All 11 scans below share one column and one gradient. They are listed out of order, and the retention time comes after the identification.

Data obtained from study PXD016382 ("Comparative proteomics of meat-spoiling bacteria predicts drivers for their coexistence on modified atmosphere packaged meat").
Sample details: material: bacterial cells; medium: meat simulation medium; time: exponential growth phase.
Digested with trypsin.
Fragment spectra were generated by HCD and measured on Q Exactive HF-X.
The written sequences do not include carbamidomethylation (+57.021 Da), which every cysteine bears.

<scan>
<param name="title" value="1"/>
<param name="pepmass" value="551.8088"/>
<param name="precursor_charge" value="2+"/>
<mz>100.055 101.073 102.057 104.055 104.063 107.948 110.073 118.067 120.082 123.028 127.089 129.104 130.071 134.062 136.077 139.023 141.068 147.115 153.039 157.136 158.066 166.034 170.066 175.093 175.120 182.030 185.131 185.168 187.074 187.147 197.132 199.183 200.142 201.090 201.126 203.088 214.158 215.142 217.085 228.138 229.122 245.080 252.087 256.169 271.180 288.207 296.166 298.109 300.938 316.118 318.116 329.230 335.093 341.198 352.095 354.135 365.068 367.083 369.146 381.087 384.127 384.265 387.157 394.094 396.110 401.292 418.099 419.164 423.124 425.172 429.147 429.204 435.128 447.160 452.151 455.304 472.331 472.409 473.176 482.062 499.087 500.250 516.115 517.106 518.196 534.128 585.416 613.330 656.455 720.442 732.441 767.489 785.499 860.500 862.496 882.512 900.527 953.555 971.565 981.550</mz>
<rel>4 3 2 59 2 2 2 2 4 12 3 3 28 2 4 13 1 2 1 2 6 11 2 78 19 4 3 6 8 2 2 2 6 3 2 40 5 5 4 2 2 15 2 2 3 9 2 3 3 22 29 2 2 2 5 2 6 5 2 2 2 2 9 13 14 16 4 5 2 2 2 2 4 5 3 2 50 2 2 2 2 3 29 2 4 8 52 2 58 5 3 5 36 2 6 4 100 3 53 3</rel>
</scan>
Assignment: MADEALALLR 99%
Fragment annotation: 102.057 imm. E | 104.055 imm. M | 157.136 internal AL-CO | 175.093 a2 | 175.120 y1 | 185.131 internal AL | 187.074 internal AD | 201.090 internal EA | 203.088 b2 | 217.085 internal DE-CO | 245.080 internal DE | 256.169 internal ALA | 271.180 y2-NH3 | 288.207 y2 | 298.109 internal ADE-H2O | 316.118 internal ADE | 318.116 b3 | 384.265 y3-NH3 | 387.157 internal ADEA | 401.292 y3 | 419.164 a4 | 429.147 b4-H2O | 429.204 internal DEAL | 447.160 b4 | 455.304 y4-NH3 | 472.331 y4 | 518.196 b5 | 585.416 y5 | 656.455 y6 | 767.489 y7-H2O | 785.499 y7 | 882.512 y8-H2O | 900.527 y8 | 953.555 y9-H2O | 971.565 y9
Eluted at 53.5 min

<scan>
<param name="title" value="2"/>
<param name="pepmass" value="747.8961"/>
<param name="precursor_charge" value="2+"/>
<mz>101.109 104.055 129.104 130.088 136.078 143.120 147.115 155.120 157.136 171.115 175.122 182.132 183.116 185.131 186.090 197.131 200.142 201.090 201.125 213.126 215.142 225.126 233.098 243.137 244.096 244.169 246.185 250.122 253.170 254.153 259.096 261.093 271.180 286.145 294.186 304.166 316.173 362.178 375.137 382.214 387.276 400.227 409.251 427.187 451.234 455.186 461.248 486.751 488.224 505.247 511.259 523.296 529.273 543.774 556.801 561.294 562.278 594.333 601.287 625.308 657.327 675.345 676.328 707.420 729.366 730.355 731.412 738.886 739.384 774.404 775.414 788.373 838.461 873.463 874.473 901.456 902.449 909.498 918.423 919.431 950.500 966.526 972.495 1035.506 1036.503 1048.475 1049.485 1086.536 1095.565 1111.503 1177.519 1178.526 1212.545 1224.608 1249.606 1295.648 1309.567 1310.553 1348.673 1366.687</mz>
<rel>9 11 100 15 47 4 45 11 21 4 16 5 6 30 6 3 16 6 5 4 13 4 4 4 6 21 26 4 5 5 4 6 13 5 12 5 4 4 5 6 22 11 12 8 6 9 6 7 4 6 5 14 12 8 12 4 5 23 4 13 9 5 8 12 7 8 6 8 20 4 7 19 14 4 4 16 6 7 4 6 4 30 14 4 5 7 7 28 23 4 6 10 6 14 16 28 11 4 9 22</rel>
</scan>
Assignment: KAAEEGAMIANYVK 99%
Fragment annotation: 101.109 a1 | 104.055 imm. M | 129.104 y1-H2O | 130.088 y1-NH3 | 136.078 imm. Y | 147.115 y1 | 157.136 internal IA-CO | 182.132 b2-H2O | 183.116 b2-NH3 | 185.131 internal IA | 186.090 internal AN | 200.142 b2 | 201.090 internal AE | 246.185 y2 | 253.170 b3-H2O | 254.153 b3-NH3 | 259.096 internal EE | 271.180 b3 | 316.173 internal AMI | 382.214 b4-H2O | 400.227 b4 | 409.251 y3 | 451.234 b9++ | 486.751 b10++ | 511.259 b5-H2O | 523.296 y4 | 529.273 b5 | 543.774 b11++ | 594.333 y5 | 625.308 b12++ | 657.327 b7 | 707.420 y6 | 738.886 parent-H2O++ | 739.384 parent-NH3++ | 788.373 b8 | 838.461 y7 | 873.463 a9 | 874.473 a9 13C | 901.456 b9 | 909.498 y8 | 966.526 y9 | 972.495 b10 | 1086.536 b11 | 1095.565 y10 | 1224.608 y11 | 1249.606 b12 | 1295.648 y12 | 1348.673 b13 | 1366.687 y13
Eluted at 40.5 min

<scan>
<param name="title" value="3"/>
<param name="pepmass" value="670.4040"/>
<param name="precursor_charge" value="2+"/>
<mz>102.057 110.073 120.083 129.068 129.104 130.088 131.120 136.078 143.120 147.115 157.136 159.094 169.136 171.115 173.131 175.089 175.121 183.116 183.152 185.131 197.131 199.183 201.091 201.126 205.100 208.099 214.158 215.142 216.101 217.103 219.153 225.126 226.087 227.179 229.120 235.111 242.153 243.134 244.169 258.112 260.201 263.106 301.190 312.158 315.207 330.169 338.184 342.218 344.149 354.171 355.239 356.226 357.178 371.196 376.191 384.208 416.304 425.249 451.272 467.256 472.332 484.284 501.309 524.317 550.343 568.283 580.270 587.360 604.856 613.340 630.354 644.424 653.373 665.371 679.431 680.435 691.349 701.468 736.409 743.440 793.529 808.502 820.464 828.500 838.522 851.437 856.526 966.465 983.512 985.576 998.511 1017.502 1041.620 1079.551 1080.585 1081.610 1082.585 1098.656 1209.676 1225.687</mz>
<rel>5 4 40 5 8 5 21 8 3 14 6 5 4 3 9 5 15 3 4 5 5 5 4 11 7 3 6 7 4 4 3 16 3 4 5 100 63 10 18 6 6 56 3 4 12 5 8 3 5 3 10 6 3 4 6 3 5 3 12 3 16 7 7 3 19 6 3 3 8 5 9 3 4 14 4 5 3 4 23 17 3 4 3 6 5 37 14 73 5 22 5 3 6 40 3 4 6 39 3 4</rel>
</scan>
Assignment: IQLEILESVAPK 99%
Fragment annotation: 102.057 imm. E | 129.104 y1-H2O | 130.088 y1-NH3 | 147.115 y1 | 214.158 a2 | 225.126 b2-NH3 | 242.153 b2 | 244.169 y2 | 312.158 internal LES-H2O | 315.207 y3 | 330.169 internal LES | 355.239 b3 | 356.226 internal LEI | 371.196 internal QLE | 467.256 b4-NH3 | 484.284 b4 | 501.309 y5 | 604.856 y11-H2O++ | 630.354 y6 | 743.440 y7 | 838.522 y8-H2O | 856.526 y8 | 985.576 y9 | 1098.656 y10
Another precursor seems to contribute: DFLDDADVLYR, 2+, precursor 671.33. Ions: 175.121 y1 | 263.106 b2 | 338.184 y2 | 376.191 b3 | 451.272 y3 | 550.343 y4 | 665.371 y5 | 736.409 y6 | 851.437 y7 | 966.465 y8 | 1079.551 y9
Eluted at 57.1 min

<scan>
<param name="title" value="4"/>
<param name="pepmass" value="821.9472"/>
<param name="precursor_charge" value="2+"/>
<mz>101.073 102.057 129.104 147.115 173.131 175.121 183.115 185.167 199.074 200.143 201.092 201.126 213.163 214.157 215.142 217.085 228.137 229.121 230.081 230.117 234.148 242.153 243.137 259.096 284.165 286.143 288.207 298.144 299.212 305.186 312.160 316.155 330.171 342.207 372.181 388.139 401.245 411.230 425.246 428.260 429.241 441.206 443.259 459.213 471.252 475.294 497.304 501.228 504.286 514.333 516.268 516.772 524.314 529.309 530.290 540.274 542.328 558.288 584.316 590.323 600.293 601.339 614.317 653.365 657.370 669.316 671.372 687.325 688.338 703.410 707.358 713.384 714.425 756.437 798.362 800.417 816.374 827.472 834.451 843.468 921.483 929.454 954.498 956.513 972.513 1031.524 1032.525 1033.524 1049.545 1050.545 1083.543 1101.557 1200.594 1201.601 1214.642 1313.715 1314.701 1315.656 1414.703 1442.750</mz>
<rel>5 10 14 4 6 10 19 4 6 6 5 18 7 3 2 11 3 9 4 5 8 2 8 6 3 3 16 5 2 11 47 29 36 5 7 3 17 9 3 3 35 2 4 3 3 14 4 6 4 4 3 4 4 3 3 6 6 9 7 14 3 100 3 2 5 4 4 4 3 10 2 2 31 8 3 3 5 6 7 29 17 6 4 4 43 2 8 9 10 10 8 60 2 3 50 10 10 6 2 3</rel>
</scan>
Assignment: ISEVLEEEIPSELR 90%
Fragment annotation: 102.057 imm. E | 173.131 a2 | 175.121 y1 | 183.115 b2-H2O | 185.167 internal VL-CO | 199.074 internal SE-H2O | 201.126 b2 | 213.163 internal VL | 215.142 internal LE-CO | 217.085 internal SE | 229.121 internal EV | 243.137 internal LE | 259.096 internal EE | 288.207 y2 | 298.144 internal SEV-H2O | 312.160 b3-H2O | 316.155 internal SEV | 330.171 b3 | 342.207 internal EVL | 372.181 internal LEE | 388.139 internal EEE | 401.245 a4 | 411.230 b4-H2O | 429.241 b4 | 471.252 internal EVLE | 501.228 internal LEEE | 504.286 y4 | 514.333 a5 | 524.314 b5-H2O | 542.328 b5 | 584.316 y5-NH3 | 601.339 y5 | 653.365 b6-H2O | 671.372 b6 | 714.425 y6 | 800.417 b7 | 843.468 y7 | 929.454 b8 | 954.498 y8-H2O | 972.513 y8 | 1083.543 y9-H2O | 1101.557 y9 | 1214.642 y10 | 1313.715 y11 | 1442.750 y12
Another precursor seems to contribute: AKVETQVAEENNVQSMIDGLASK, 3+, precursor 821.09. Ions: 147.115 y1 | 200.143 b2 | 234.148 y2 | 299.212 b3 | 305.186 y3 | 428.260 b4 | 475.294 y5 | 529.309 b5 | 590.323 y6 | 657.370 b6 | 703.410 y7 | 756.437 b7 | 827.472 b8 | 834.451 y8 | 921.483 y9 | 956.513 b9 | 1049.545 y10
Eluted at 53.5 min

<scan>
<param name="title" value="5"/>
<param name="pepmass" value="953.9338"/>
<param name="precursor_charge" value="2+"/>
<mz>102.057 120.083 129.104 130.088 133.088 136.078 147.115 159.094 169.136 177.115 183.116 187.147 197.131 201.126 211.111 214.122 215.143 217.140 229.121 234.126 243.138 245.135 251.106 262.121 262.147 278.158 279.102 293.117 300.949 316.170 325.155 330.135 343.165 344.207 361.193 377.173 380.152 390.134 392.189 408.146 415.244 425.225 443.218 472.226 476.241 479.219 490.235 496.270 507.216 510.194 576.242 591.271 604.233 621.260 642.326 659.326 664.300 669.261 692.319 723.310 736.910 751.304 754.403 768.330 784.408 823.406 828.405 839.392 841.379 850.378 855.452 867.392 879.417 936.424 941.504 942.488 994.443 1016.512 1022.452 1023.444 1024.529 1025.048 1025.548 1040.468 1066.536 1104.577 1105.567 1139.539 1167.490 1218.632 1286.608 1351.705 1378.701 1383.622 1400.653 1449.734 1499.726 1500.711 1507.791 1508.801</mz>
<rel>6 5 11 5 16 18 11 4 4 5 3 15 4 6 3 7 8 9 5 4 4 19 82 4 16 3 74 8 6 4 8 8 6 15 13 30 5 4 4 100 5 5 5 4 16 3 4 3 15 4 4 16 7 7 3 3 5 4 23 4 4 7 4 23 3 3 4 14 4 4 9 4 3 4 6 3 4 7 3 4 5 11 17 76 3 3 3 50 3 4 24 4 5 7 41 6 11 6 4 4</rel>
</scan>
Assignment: DYEVNFVSNFTDVDDK 99%
Fragment annotation: 102.057 imm. E | 120.083 imm. F | 129.104 y1-H2O | 130.088 y1-NH3 | 136.078 imm. Y | 147.115 y1 | 201.126 internal EV-CO | 211.111 internal EV-H2O | 214.122 internal VN | 229.121 internal EV | 234.126 internal NF-CO | 251.106 a2 | 262.121 internal NF | 262.147 y2 | 279.102 b2 | 293.117 internal YE | 325.155 internal EVN-H2O | 330.135 internal DVD | 343.165 internal EVN | 361.193 internal VNF | 377.173 y3 | 380.152 a3 | 390.134 b3-H2O | 392.189 internal YEV | 408.146 b3 | 476.241 y4 | 479.219 a4 | 490.235 internal EVNF | 507.216 b4 | 591.271 y5 | 604.233 b5-NH3 | 621.260 b5 | 692.319 y6 | 751.304 b6-NH3 | 768.330 b6 | 839.392 y7 | 850.378 b7-NH3 | 936.424 b8-H2O | 1022.452 y9-H2O | 1023.444 y9-NH3 | 1040.468 y9 | 1139.539 y10 | 1286.608 y11 | 1383.622 y12-NH3 | 1400.653 y12 | 1499.726 y13
Eluted at 56.6 min

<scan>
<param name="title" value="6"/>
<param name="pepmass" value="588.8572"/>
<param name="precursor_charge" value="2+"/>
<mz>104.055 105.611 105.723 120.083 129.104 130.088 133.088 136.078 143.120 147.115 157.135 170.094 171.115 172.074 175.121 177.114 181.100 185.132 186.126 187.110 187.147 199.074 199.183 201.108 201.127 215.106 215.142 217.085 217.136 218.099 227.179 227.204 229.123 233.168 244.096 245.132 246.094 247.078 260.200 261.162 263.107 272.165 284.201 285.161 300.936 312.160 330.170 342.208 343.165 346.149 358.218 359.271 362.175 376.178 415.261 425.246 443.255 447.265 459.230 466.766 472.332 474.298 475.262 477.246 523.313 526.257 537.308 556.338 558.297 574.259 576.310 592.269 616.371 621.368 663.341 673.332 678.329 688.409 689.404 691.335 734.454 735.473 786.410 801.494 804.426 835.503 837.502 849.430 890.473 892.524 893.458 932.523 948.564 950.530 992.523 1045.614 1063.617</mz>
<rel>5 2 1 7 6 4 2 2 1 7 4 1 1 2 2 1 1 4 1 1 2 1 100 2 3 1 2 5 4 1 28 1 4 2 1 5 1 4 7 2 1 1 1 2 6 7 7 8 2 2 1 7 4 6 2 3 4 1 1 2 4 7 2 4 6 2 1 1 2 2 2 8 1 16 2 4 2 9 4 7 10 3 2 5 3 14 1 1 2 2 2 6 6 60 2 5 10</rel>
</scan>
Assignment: LLDTLFDVLK 99%
Fragment annotation: 120.083 imm. F | 129.104 y1-H2O | 130.088 y1-NH3 | 147.115 y1 | 187.110 internal DV-CO | 187.147 internal TL-CO | 199.074 internal DT-H2O | 199.183 a2 | 201.127 internal LD-CO | 215.106 internal DV | 215.142 internal TL | 217.085 internal DT | 227.179 b2 | 229.123 internal LD | 233.168 internal LF-CO | 260.200 y2 | 261.162 internal LF | 263.107 internal FD | 312.160 internal LDT-H2O | 330.170 internal LDT | 342.208 b3 | 359.271 y3 | 362.175 internal FDV | 415.261 a4 | 425.246 b4-H2O | 443.255 b4 | 466.766 y8-H2O++ | 474.298 y4 | 475.262 internal LFDV | 556.338 b5 | 621.368 y5 | 734.454 y6 | 835.503 y7 | 932.523 y8-H2O | 950.530 y8 | 1045.614 y9-H2O | 1063.617 y9
Another precursor seems to contribute: MPFITDILAR, 2+, precursor 588.84. Ions: 175.121 y1 | 472.332 y4 | 688.409 y6 | 801.494 y7 | 948.564 y8
Eluted at 65.0 min

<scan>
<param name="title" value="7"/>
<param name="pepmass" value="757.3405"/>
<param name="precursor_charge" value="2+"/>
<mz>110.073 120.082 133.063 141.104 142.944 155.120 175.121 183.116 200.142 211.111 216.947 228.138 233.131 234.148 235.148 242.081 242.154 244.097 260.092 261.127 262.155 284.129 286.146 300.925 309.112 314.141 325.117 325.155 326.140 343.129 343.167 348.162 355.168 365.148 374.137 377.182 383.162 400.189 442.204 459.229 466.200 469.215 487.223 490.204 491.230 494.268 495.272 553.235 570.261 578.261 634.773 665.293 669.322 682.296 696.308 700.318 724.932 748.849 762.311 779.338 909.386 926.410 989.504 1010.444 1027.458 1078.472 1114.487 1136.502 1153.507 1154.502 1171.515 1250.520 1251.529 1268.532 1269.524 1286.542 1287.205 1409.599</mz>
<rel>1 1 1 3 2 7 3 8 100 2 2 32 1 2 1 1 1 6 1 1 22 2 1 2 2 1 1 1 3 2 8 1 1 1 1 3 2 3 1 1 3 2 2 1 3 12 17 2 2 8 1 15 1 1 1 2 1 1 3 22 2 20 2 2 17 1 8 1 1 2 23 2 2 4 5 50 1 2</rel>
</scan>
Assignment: NIDGSTFNSSNDSR 99%
Fragment annotation: 120.082 imm. F | 175.121 y1 | 200.142 a2 | 211.111 b2-NH3 | 228.138 b2 | 242.081 internal DGS-H2O | 260.092 internal DGS | 262.155 y2 | 286.146 internal IDG | 325.155 b3-H2O | 326.140 b3-NH3 | 343.167 b3 | 377.182 y3 | 383.162 b4-NH3 | 400.189 b4 | 459.229 a5 | 469.215 b5-H2O | 487.223 b5 | 491.230 y4 | 570.261 b6-H2O | 578.261 y5 | 634.773 y12-H2O++ | 665.293 y6 | 700.318 y13++ | 762.311 y7-NH3 | 779.338 y7 | 909.386 y8-NH3 | 926.410 y8 | 1027.458 y9 | 1114.487 y10 | 1153.507 y11-H2O | 1171.515 y11 | 1268.532 y12-H2O | 1269.524 y12-NH3 | 1286.542 y12
Eluted at 31.6 min

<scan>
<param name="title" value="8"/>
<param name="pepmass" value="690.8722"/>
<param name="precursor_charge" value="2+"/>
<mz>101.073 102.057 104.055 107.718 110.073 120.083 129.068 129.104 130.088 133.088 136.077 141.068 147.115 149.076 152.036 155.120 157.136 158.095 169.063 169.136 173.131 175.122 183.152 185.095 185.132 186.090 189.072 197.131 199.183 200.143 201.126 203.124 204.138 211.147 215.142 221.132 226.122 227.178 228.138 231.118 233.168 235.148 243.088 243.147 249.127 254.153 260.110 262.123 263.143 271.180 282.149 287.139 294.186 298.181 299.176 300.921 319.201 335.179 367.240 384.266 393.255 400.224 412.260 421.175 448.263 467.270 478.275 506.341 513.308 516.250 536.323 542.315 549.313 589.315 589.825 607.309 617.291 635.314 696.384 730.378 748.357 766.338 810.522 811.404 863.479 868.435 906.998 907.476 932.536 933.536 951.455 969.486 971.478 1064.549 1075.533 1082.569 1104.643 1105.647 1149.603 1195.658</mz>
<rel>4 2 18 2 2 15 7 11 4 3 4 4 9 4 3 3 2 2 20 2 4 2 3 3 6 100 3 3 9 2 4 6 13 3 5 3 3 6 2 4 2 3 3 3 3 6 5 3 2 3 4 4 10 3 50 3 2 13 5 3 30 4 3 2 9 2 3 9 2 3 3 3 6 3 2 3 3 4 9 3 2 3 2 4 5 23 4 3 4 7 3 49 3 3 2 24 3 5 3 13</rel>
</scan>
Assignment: GQLLTGDFTLMGK 99%
Fragment annotation: 101.073 imm. Q | 104.055 imm. M | 120.083 imm. F | 129.104 y1-H2O | 130.088 y1-NH3 | 147.115 y1 | 158.095 a2 | 169.063 b2-NH3 | 186.090 b2 | 189.072 internal MG | 197.131 internal LT-H2O | 199.183 internal LL-CO | 204.138 y2 | 215.142 internal LT | 221.132 internal FT-CO | 227.178 internal LL | 249.127 internal FT | 271.180 a3 | 282.149 b3-NH3 | 299.176 b3 | 335.179 y3 | 384.266 a4 | 412.260 b4 | 421.175 internal TGDF | 448.263 y4 | 513.308 b5 | 549.313 y5 | 589.825 y11-NH3++ | 696.384 y6 | 811.404 y7 | 868.435 y8 | 969.486 y9 | 1064.549 y10-H2O | 1082.569 y10 | 1195.658 y11
Eluted at 55.6 min

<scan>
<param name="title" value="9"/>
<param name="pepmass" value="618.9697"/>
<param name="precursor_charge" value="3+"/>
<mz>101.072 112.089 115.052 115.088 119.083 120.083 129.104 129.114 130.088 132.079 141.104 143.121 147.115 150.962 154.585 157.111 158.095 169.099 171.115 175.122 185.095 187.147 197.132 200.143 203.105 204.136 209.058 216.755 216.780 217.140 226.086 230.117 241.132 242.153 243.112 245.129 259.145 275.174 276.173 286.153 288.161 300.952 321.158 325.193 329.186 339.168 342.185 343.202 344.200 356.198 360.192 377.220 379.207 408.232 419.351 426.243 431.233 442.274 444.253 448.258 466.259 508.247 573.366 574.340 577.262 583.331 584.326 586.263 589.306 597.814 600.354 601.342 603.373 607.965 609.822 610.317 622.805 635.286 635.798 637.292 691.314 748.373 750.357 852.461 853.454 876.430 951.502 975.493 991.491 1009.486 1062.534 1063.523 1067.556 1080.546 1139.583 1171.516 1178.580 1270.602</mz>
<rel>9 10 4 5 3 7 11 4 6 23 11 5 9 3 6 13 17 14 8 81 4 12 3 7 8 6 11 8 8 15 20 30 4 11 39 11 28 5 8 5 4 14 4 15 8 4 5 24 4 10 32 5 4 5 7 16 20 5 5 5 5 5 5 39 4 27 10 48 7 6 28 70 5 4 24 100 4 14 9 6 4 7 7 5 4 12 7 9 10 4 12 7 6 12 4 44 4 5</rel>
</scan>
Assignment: NQLTQVPADNHEETMK 99%
Fragment annotation: 101.072 imm. Q | 129.104 y1-H2O | 130.088 y1-NH3 | 147.115 y1 | 226.086 b2-NH3 | 243.112 b2 | 339.168 b3-NH3 | 356.198 b3 | 379.207 y3 | 508.247 y4 | 577.262 y10-H2O++ | 586.263 y10++ | 635.798 y11++ | 637.292 y5 | 691.314 y12-NH3++ | 750.357 y13++ | 852.461 b8 | 1063.523 b10-H2O | 1171.516 y10 | 1270.602 y11
Eluted at 32.2 min

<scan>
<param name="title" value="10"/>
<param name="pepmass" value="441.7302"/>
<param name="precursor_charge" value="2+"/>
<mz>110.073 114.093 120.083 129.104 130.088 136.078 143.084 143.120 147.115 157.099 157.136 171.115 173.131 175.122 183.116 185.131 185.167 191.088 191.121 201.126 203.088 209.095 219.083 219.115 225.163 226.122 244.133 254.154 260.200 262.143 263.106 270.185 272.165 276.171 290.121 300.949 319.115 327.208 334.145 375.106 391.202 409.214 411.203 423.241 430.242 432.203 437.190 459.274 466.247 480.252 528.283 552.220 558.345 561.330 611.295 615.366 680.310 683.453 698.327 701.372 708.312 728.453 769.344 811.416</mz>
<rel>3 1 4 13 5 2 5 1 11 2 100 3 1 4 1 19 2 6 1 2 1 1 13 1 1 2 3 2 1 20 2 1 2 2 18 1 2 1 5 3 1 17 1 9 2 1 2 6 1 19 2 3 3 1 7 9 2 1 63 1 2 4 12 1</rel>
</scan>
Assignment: AISMAFDK 95%; else ALSMAFDK 5%
Fragment annotation (first sequence): 120.083 imm. F | 129.104 y1-H2O | 130.088 y1-NH3 | 147.115 y1 | 157.136 a2 | 173.131 internal IS-CO | 183.116 internal IS-H2O | 185.131 b2 | 191.088 internal SM-CO | 191.121 internal AF-CO | 201.126 internal IS | 203.088 internal MA | 219.083 internal SM | 219.115 internal AF | 244.133 y2-H2O | 254.154 b3-H2O | 262.143 y2 | 263.106 internal FD | 272.165 b3 | 290.121 internal SMA | 334.145 internal AFD | 391.202 y3-H2O | 409.214 y3 | 437.190 internal SMAF | 480.252 y4 | 611.295 y5 | 680.310 y6-H2O | 698.327 y6 | 811.416 y7
Eluted at 40.7 min

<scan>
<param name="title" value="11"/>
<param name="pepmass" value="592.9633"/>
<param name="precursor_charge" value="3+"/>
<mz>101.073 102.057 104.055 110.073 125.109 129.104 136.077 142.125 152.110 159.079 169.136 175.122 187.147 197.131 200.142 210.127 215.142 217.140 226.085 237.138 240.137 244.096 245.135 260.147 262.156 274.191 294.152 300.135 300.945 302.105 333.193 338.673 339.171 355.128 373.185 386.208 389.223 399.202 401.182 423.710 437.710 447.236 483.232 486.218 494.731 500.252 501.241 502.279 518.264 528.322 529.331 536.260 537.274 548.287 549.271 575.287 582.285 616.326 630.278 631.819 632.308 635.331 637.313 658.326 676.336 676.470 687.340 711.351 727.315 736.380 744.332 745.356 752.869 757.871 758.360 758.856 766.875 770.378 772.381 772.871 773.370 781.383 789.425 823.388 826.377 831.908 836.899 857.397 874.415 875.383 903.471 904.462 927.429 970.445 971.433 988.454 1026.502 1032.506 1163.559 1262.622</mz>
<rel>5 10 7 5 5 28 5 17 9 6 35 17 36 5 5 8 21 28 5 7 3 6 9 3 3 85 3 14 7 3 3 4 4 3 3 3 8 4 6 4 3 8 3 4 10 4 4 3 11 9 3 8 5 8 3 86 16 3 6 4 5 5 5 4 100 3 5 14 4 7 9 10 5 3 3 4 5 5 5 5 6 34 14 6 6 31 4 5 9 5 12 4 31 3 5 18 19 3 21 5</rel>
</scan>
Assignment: LMKENEENLTGEDVR 99%
Fragment annotation: 102.057 imm. E | 104.055 imm. M | 159.079 internal TG | 175.122 y1 | 187.147 internal LT-CO | 197.131 internal LT-H2O | 215.142 internal LT | 217.140 a2 | 226.085 internal EN-H2O | 244.096 internal EN | 245.135 b2 | 260.147 internal MK | 274.191 y2 | 302.105 internal GED | 338.673 y6++ | 373.185 b6++ | 386.208 y7-H2O++ | 389.223 y3 | 437.710 b7++ | 486.218 b8-NH3++ | 494.731 b8++ | 500.252 y4-H2O | 501.241 y4-NH3 | 502.279 b4 | 518.264 y4 | 575.287 y5 | 616.326 b5 | 658.326 y6-H2O | 676.336 y6 | 757.871 y13-H2O++ | 758.360 y13-NH3++ | 758.856 y13-NH3++ 13C | 766.875 y13++ | 789.425 y7 | 823.388 y14-H2O++ | 874.415 b7 | 903.471 y8 | 970.445 b8-H2O | 971.433 b8-NH3 | 988.454 b8 | 1032.506 y9
Eluted at 33.7 min